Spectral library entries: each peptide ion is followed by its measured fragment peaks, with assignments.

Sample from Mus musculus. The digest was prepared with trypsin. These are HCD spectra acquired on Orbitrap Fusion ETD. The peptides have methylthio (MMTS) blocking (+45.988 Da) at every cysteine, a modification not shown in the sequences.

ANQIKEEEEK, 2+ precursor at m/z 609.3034
[120.0809, 3]
[129.1015, 19] [y1-H2O]
[130.0857, 6] [y1-NH3]
[136.0761, 4]
[147.1121, 13] [y1]
[169.0607, 4] [b2-NH3]
[173.5828, 10]
[175.1184, 6]
[186.0866, 8] [b2]
[197.1029, 5]
[214.1285, 5]
[226.1189, 3]
[240.1360, 4]
[243.1091, 3] [int(NQ)]
[258.1443, 13] [y2-H2O]
[276.1546, 10] [y2]
[277.1170, 3]
[297.1201, 3] [b3-NH3]
[314.1458, 14] [b3]
[339.1670, 3]
[350.1363, 3]
[356.1916, 5] [int(NQI)]
[387.1853, 5] [y3-H2O]
[396.1885, 7] [y6++]
[405.1997, 4] [y3]
[423.2245, 3]
[427.2287, 3] [b4]
[436.2311, 3]
[463.1954, 3]
[465.2057, 3]
[481.2379, 3]
[490.2295, 6]
[507.7601, 6] [y8-H2O++]
[508.2579, 14]
[510.2298, 4]
[516.2299, 6] [y4-H2O]
[534.2401, 5] [y4]
[535.2563, 3]
[547.2542, 6]
[552.2847, 5]
[556.2654, 3]
[557.2575, 3]
[564.2791, 6]
[573.7852, 7] [y9++]
[574.2792, 6]
[575.2548, 5]
[579.2758, 3]
[581.3149, 100]
[591.2902, 11]
[592.2806, 19]
[600.2981, 3] [precursor-H2O++]
[600.7926, 5] [precursor-NH3++]
[645.2697, 6] [y5-H2O]
[663.2817, 12] [y5]
[684.3647, 3] [b6]
[758.3572, 3]
[791.3783, 28] [y6]
[802.3574, 3]
[803.3668, 7]
[813.4218, 2]
[904.4611, 16] [y7]
[942.4490, 6] [b8]
[1015.4943, 6] [y8-NH3]
[1032.5112, 5] [y8]
Estimated probability: 0.99

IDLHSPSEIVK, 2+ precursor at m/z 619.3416
[129.1018, 23] [y1-H2O]
[130.0859, 21] [y1-NH3]
[147.1124, 41] [y1]
[167.0813, 7]
[173.5862, 5]
[184.1076, 6]
[201.1232, 10] [a2]
[223.1553, 9] [int(LH-CO)]
[225.0982, 14] [int(HS)]
[229.1184, 20] [b2]
[232.1115, 6]
[242.0956, 5]
[246.1813, 26] [y2]
[251.1501, 22] [int(LH)]
[260.1064, 6]
[301.1876, 21]
[314.1363, 8] [int(PSE)]
[338.1829, 11] [int(LHS)]
[359.2662, 7] [y3]
[366.1773, 8] [int(DLH)]
[401.1674, 10] [int(SPSE)]
[427.2208, 12] [int(PSEI)]
[439.7417, 19] [y8-H2O++]
[448.7465, 39] [y8++]
[451.2673, 22] [a4]
[453.2103, 7] [int(DLHS)]
[465.2466, 6]
[479.2617, 21] [b4]
[496.2825, 10] [y9-H2O++]
[505.2880, 18] [y9++]
[514.2525, 16]
[526.2883, 7] [int(PSEIV)]
[538.2997, 7] [a5]
[548.2846, 8] [b5-H2O]
[562.8016, 15] [y10++]
[566.2942, 34] [b5]
[578.3284, 6]
[609.8371, 9]
[610.3379, 16] [precursor-H2O++]
[613.3207, 7]
[633.3008, 7]
[651.3110, 13]
[672.3942, 62] [y6]
[732.3716, 7] [b7-H2O]
[741.4178, 7] [y7-H2O]
[750.3818, 9] [b7]
[759.4266, 100] [y7]
[764.3963, 8]
[765.4223, 19]
[766.3323, 5]
[781.4324, 8]
[851.4326, 6] [a8]
[861.4128, 16] [b8-H2O]
[878.5004, 17]
[879.4279, 43] [b8]
[896.4849, 28] [y8]
[952.5269, 6]
[956.3850, 6]
[964.5103, 6] [a9]
[974.4967, 9] [b9-H2O]
[977.5836, 10]
[992.5070, 28] [b9]
[1009.5703, 7] [y9]
[1091.5775, 9] [b10]
Estimated probability: 0.99